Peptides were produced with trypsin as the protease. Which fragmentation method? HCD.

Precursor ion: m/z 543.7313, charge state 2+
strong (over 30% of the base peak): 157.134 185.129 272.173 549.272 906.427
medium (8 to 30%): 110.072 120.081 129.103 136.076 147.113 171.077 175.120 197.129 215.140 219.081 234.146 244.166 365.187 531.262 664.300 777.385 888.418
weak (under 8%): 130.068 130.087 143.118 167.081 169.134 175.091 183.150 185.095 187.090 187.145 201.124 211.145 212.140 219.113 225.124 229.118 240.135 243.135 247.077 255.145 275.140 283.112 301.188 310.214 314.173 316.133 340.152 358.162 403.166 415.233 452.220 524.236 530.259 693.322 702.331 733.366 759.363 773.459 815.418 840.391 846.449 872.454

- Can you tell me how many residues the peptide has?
  9 residues long.

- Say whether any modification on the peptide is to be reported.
  Negative.

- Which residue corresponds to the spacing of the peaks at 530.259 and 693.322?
  The step is 163.063; tyrosine (Y) has residue mass 163.063 and matches it.

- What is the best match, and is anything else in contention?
  DMFYDGNPK
Certainty: 0.99
Also possible: n/a

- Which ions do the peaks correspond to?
  y1 (147.113) | y2 (244.166) | y4 (415.233) | y5 (530.259) | y6 (693.322) | y7 (840.391) | b2 (247.077) | y1-H2O (129.103) | y1-NH3 (130.087) | a2 (219.081) | imm. F (120.081) | imm. Y (136.076)

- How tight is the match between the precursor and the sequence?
  The calculated value is m/z 543.7317, and the resulting error is -0.7 ppm.

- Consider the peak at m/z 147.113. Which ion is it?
  That's y1 at m/z 147.113, in other words the last residue (K), charge 1+.